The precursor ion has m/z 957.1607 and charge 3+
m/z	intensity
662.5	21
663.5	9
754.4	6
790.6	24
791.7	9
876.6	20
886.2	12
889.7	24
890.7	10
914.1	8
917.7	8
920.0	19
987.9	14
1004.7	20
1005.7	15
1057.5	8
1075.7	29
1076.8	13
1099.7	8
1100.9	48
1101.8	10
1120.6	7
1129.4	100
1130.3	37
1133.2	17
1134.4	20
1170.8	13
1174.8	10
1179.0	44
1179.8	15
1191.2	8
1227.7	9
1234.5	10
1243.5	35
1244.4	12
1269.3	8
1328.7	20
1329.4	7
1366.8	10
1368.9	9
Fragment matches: 662.5: y5, 663.5: y5 M+1, 790.6: y6, 791.7: y6 M+1, 886.2: y24^3, 889.7: y7, 890.7: y7 M+1, 987.9: y17^2, 1004.7: y8, 1005.7: y8 M+1, 1075.7: y9, 1076.8: y9 M+1, 1100.9: y19^2, 1129.4: y20^2, 1174.8: y10, 1179.0: y21^2, 1243.5: y22^2, 1328.7: y24^2, 1366.8: b13
Likeliest peptide: ITGIEVGPEQRADEAEVADVKTVWTR (99%)
Mods: none
Formula: C124H201N35O43
Precursor mass error: -0.5 ppm
Intensity explained: 64%
Cleavages seen: 13 of 25
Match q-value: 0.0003
Source protein: Zinc finger protein (JK351_07170, A0A8T5C085)
Position in protein: 99-124
Taxon: Haloferax volcanii
Neutral mass: 2868.460 Da

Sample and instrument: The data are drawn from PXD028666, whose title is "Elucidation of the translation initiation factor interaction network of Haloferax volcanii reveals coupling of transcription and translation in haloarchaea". The sample originates from Haloferax volcanii. The study maps the protein-protein interaction network of archaeal translation initiation factors and RNA polymerase subunits in Haloferax volcanii. N-terminally His6-tagged baits were overproduced in deletion or wild-type strains, affinity isolated under high salt, and co-isolated proteins identified by LC-MS/MS, with DHFR-overproducing and empty-vector strains as negative controls, in three biological replicates. The sample: material: cytoplasmic extract, nickel affinity eluate; extract: His6-tag co-affinity isolation, tryptic digest. Cleavage enzyme: trypsin. Spectra were acquired by CID fragmentation; the instrument was LTQ Orbitrap Velos. MS2 resolution: low (0.5 m/z tolerance).